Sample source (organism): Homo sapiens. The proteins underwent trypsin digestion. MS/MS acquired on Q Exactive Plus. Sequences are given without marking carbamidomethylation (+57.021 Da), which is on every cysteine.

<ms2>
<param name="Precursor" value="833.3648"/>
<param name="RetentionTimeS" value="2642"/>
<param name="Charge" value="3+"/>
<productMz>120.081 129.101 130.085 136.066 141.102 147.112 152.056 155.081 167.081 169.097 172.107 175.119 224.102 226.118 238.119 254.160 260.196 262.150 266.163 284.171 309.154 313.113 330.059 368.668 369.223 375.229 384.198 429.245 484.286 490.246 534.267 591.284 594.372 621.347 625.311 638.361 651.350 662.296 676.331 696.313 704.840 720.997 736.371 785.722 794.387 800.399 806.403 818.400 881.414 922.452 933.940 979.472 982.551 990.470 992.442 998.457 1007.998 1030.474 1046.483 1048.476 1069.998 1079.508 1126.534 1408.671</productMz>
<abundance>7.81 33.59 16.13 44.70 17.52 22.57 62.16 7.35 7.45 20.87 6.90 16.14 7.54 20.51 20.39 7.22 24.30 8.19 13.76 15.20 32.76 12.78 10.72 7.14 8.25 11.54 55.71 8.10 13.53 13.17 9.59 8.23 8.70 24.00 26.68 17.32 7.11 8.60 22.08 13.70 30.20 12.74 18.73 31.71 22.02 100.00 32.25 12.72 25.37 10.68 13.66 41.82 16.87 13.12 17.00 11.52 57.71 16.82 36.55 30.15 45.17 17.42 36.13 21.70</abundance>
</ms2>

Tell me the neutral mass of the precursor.
By the relation M = (m/z − 1.00728) × 3, M is 2497.073 Da.

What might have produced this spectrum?
APAS[+79.9663]PGAGSDAQGPQFGWDHSLHK
Posterior probability: 99%

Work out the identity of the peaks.
y1+ at 147.112, y2+ at 284.171, y4+ at 484.286, y5+ at 621.347, y6+ at 736.371, y7+ at 922.452, y8+ at 979.472, y9+ at 1126.534, y11++ at 676.331, y12+ at 1408.671, y12++ at 704.840, y20++ at 1046.483, b2+ at 169.097, y1-H2O+ at 129.101, y1-NH3+ at 130.085, y2-H2O+ at 266.163, b4-H3PO4+ at 309.154, b7-H3PO4+ at 534.267, b8-H3PO4+ at 591.284, b12-H3PO4+ at 992.442, a2+ at 141.102, internal-PGA at 226.118, Imm-F at 120.081

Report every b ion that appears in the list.
b2.